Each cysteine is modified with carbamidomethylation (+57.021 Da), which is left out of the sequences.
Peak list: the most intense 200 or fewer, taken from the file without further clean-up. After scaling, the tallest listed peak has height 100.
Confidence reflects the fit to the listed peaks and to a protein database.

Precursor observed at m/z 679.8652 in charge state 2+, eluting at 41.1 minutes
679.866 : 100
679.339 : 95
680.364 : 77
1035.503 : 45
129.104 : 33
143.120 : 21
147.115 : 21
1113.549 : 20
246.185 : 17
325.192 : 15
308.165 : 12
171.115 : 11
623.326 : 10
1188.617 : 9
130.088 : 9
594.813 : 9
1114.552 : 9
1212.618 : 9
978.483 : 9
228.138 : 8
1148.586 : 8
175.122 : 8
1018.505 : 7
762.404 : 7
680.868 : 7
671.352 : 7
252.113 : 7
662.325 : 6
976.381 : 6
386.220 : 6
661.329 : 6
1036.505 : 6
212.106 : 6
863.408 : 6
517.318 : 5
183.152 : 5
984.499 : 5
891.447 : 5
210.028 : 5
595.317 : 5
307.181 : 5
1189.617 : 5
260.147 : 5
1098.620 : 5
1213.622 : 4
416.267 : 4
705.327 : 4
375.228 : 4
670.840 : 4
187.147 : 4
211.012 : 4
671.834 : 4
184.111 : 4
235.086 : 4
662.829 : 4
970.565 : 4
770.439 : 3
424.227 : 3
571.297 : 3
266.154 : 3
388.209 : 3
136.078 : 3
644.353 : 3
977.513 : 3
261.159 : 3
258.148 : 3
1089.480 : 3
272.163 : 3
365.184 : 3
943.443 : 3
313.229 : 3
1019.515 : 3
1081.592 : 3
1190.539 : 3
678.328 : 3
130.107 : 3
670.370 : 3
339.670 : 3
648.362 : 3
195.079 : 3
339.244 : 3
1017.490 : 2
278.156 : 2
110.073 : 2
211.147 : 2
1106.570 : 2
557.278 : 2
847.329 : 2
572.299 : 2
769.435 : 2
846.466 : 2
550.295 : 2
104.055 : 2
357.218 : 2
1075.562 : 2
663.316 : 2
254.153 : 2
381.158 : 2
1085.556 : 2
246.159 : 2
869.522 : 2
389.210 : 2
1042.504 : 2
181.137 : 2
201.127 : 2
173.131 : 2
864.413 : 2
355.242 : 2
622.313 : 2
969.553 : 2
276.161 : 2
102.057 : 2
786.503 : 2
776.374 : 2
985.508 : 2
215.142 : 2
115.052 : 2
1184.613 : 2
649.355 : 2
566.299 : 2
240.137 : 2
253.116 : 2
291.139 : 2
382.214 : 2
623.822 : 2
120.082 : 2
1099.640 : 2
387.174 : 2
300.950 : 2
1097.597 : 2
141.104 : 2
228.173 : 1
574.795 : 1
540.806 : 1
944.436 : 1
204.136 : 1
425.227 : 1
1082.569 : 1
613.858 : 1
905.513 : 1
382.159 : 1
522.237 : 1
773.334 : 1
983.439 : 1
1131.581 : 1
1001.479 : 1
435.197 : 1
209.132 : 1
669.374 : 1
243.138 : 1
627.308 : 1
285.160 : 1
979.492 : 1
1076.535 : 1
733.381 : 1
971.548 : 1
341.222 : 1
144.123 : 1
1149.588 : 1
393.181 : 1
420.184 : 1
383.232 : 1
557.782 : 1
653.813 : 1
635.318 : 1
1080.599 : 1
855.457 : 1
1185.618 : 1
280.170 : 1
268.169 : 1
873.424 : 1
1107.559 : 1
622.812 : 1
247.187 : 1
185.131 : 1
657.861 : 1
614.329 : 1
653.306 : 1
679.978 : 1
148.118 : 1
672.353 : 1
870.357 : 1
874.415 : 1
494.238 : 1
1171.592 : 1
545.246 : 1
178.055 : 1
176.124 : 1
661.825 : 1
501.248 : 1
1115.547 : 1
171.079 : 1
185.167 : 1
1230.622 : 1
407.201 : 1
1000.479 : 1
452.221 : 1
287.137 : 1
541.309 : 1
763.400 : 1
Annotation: 102.057: imm. E, 129.104: y1-H2O, 130.088: y1-NH3, 130.107: y1-H2O M+1, 143.120: a2, 144.123: a2 M+1, 147.115: y1, 148.118: y1 M+1, 171.115: b2, 228.138: b3, 228.173: y2-H2O, 246.185: y2, 247.187: y2 M+1, 313.229: a4, 341.222: b4, 357.218: y3-H2O, 375.228: y3, 501.248: y8-NH3(2+), 557.278: b10(2+), 557.782: b10(2+) M+1, 566.299: y9(2+), 594.813: y10(2+), 595.317: y10(2+) M+1, 644.353: y11(2+), 669.374: b7, 671.352: parent-NH3(2+), 679.866: parent(2+), 680.364: parent(2+) M+1, 680.868: parent(2+) M+2, 846.466: y6, 855.457: b8, 984.499: b9, 985.508: b9 M+1, 1001.479: y8-NH3, 1018.505: y8, 1019.515: y8 M+1, 1085.556: a10, 1113.549: b10, 1114.552: b10 M+1, 1115.547: b10 M+2, 1171.592: y10-NH3, 1188.617: y10, 1189.617: y10 M+1, 1212.618: b11, 1213.622: b11 M+1
Call: AVGLGDRWEEVK - confident
Mods: none
Chemical formula: C60H95N17O19
Theoretical neutral mass: 1357.6990 Da
Error: +12.4 ppm
Matched intensity: 45%
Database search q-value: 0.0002

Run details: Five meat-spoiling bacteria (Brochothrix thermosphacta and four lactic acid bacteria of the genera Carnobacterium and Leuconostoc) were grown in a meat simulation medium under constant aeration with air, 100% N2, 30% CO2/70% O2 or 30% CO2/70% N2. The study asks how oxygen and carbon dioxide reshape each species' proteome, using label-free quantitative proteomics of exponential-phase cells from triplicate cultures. Sample conditions: material: bacterial cells; medium: meat simulation medium; time: exponential growth phase. The sample was digested using trypsin. Which instrument and fragmentation? Q Exactive HF-X and HCD.